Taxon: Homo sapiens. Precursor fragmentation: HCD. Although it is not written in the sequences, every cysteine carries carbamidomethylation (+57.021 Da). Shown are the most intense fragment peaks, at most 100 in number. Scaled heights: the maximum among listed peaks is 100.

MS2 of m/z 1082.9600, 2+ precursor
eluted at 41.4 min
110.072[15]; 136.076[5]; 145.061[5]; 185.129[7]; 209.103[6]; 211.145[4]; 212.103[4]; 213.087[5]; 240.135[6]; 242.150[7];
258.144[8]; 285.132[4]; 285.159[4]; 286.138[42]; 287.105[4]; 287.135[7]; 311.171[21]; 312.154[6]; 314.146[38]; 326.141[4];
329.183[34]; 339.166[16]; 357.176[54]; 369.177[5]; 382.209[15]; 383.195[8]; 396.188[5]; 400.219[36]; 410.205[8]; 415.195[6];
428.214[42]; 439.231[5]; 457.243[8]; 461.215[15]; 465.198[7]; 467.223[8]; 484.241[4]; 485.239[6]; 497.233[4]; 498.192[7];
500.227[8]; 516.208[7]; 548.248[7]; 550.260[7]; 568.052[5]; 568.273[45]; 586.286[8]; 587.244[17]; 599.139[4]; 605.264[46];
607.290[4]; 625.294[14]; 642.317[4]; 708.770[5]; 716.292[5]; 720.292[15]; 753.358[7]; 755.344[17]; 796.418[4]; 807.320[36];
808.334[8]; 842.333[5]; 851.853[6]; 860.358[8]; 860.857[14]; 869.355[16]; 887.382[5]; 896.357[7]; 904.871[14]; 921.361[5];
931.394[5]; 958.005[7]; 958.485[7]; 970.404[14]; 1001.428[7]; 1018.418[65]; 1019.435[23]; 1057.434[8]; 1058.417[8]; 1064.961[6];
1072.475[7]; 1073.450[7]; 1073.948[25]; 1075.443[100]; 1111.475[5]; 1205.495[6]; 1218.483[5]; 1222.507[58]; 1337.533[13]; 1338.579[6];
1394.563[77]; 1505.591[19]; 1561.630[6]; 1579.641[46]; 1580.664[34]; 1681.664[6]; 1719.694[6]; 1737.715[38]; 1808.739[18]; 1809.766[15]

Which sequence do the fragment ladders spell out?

Taking the precursor at m/z 1082.9600 with its charge of 2+, we get a neutral mass of 2163.905 Da.

With water plus a proton (19.018) as the starting point, the y ladder from the C-terminus reads:
y? 314.146: +295.128 = a gap, left open
y? 461.215: +147.069 = F
y? 548.248: +87.033 = S
y? 605.264: +57.016 = G
y? 720.292: +115.028 = D
y? 807.320: +87.028 = S
y? 921.361: +114.041 = N
y? 1018.418: +97.057 = P
y? 1075.443: +57.025 = G
y? 1222.507: +147.064 = F
y? 1337.533: +115.026 = D
y? 1394.563: +57.030 = G
y? 1579.641: +185.078 = maybe A + N, or G + Q; order not shown
y? 1737.715: +158.074 = maybe A + S, or G + T; order not shown
y? 1808.739: +71.024 = A
Final y -> MH+: 356.17 = a gap, left open

b series (read from the N-terminus; start 1.007, a proton):
b? 286.138: +285.131 = maybe E + R, or V + W; order not shown
b? 357.176: +71.038 = A
b? 428.214: +71.038 = A
b? 485.239: +57.025 = G
b? 586.286: +101.047 = T

Partial sequence: [gap 285.131]AAGT[gap 185.078]GDFGPNSDGSF[gap 295.128].

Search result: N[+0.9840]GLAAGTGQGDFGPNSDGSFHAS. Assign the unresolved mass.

Gap 285.131 -> N[+0.9840]GL (285.132)
Gap 185.078 -> GQ (185.080)
Gap 295.128 -> HAS (295.128)
Its calculated mass is 2163.909 Da, and the precursor gives 2163.905.

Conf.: confident, 99%
Interpreted peaks: 314.15: y3+, 461.22: y4+, 548.25: y5+, 605.26: y6+, 720.29: y7+, 807.32: y8+, 921.36: y9+, 1018.42: y10+, 1075.44: y11+, 1222.51: y12+, 1337.53: y13+, 1394.56: y14+, 1579.64: y16+, 1737.72: y18+, 869.36: y18++, 1808.74: y19+, 904.87: y19++, 286.14: b3+, 357.18: b4+, 428.21: b5+, 485.24: b6+, 586.29: b7+, 1057.43: y11-H2O+, 1058.42: y11-NH3+, 1205.50: y12-NH3+, 1505.59: y15-NH3+, 1561.63: y16-H2O+, 1719.69: y18-H2O+, 860.36: y18-H2O++, 860.86: y18-NH3++, 896.36: y19-NH3++, 931.39: y20-H2O++, 339.17: b4-H2O+, 410.21: b5-H2O+, 467.22: b6-H2O+, 568.27: b7-H2O+, 625.29: b8-H2O+, 753.36: b9-H2O+, 1072.48: b12-H2O+, 1073.45: b12-NH3+, 145.06: a2+, 258.14: a3+, 329.18: a4+, 400.22: a5+, 1073.95: parent-H2O++, 185.13: int(LA), 209.10: int(HA), 212.10: int(PN), 242.15: int(GLA), 285.13: int(FH), 287.14: int(TGQ), 110.07: H immonium